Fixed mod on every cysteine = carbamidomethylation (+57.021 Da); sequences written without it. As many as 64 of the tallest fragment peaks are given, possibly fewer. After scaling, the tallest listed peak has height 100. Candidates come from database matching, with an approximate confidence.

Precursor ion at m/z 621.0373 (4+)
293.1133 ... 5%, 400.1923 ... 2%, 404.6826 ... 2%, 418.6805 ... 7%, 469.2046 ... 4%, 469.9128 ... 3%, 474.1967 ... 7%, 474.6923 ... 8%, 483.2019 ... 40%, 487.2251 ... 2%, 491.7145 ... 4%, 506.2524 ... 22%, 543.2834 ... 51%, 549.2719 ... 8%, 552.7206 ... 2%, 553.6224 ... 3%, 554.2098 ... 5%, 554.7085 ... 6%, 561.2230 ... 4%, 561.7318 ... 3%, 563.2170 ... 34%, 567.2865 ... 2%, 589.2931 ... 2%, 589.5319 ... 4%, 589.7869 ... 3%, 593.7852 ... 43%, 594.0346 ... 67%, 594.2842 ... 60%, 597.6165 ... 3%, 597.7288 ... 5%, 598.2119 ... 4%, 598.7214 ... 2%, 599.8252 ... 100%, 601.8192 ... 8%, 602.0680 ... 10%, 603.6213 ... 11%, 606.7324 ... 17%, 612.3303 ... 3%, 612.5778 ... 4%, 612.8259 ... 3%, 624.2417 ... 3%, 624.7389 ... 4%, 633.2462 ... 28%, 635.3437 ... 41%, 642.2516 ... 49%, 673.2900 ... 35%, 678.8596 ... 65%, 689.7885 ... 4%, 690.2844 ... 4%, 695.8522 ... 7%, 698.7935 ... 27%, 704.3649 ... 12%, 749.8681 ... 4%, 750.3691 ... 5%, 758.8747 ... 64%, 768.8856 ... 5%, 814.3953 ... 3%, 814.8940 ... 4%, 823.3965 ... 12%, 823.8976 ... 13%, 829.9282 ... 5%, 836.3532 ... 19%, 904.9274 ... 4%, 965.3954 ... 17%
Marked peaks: {"293.11": "internal EY", "400.19": "b3", "418.68": "b7²⁺", "474.20": "b8-H2O²⁺", "474.69": "b8-NH3²⁺", "483.20": "b8²⁺", "487.23": "b4", "506.25": "y14³⁺", "543.28": "y10²⁺", "549.27": "y15³⁺", "554.21": "b9-H2O²⁺", "554.71": "b9-NH3²⁺", "563.22": "b9²⁺", "597.73": "b10-H2O²⁺", "599.83": "y11²⁺", "603.62": "y16³⁺", "606.73": "b10²⁺", "633.25": "b11-H2O²⁺", "635.34": "y12²⁺", "642.25": "b11²⁺", "673.29": "b6", "678.86": "y13²⁺", "689.79": "b12-H2O²⁺", "690.28": "b12-NH3²⁺", "698.79": "b12²⁺", "749.87": "y14-H2O²⁺", "750.37": "y14-NH3²⁺", "758.87": "y14²⁺", "814.40": "y15-H2O²⁺", "814.89": "y15-H2O²⁺ iso1", "823.40": "y15²⁺", "823.90": "y15²⁺ iso1", "836.35": "b7", "904.93": "y16²⁺", "965.40": "b8"}
Best match: RDQSGEYECSALN(deam)DVAAPDVRK (0.65)

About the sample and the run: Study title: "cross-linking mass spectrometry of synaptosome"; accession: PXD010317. The origin of the sample is Mus musculus. Experimental condition: run type: fraction series; strain: C57BL/6; material: hippocampus; extract: synaptosome fraction; treatment: DSSO cross-linking; fraction: SCX fraction 17. The peptides come from proteins digested with trypsin. Data were collected with CID fragmentation on LTQ Orbitrap Elite.